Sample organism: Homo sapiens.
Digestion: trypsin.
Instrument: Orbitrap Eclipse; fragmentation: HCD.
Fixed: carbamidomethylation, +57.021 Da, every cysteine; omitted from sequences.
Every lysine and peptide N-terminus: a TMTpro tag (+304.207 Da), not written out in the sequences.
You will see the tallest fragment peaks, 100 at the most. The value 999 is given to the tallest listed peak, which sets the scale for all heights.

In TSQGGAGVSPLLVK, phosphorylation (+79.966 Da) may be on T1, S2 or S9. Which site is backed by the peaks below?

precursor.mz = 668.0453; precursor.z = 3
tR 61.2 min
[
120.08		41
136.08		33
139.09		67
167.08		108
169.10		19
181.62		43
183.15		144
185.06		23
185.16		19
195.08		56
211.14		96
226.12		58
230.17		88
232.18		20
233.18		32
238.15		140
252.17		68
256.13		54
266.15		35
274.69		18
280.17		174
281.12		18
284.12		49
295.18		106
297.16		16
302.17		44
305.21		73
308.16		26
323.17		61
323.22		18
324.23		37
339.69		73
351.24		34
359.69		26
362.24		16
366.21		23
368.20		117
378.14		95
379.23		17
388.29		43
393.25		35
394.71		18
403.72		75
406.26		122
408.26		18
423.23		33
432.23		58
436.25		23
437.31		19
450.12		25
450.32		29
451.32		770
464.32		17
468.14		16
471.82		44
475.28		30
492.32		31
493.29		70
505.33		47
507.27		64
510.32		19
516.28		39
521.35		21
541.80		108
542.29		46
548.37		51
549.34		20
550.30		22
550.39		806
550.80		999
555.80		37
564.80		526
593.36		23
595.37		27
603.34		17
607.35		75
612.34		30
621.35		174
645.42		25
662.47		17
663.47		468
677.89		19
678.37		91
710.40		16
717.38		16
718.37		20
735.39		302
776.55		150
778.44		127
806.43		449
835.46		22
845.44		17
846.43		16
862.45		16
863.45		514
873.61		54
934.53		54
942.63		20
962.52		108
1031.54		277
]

What is seen for b5 at 735.39, b6 at 806.43 and b7 at 863.45 fits S9 and does not fit S2. The assignment to S9 agrees with b5 at 735.39, b6 at 806.43 and b7 at 863.45, while the assignment to T1 does not. site: S9 | peptide: TSQGGAGVS(+79.97)PLLVK.

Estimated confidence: high
Peak identities: 183.15 = internal PL-CO, 211.14 = internal PL, 305.21 = intact tag, 324.23 = internal PLL, 378.14 = internal S(+79.97)PL, 406.26 = b1, 437.31 = y5(2+), 451.32 = y1, 471.82 = y6-H3PO4(2+), 475.28 = b2-H2O, 493.29 = b2, 521.35 = y7-H3PO4(2+), 550.39 = y2, 593.36 = a3, 603.34 = b3-H2O, 621.35 = b3, 663.47 = y3, 678.37 = b4, 717.38 = b5-H2O, 718.37 = b5-NH3, 735.39 = b5, 776.55 = y4, 778.44 = a6, 806.43 = b6, 835.46 = a7, 845.44 = b7-H2O, 846.43 = b7-NH3, 863.45 = b7, 873.61 = y5, 934.53 = a8, 942.63 = y6-H3PO4, 962.52 = b8, 1031.54 = b9-H3PO4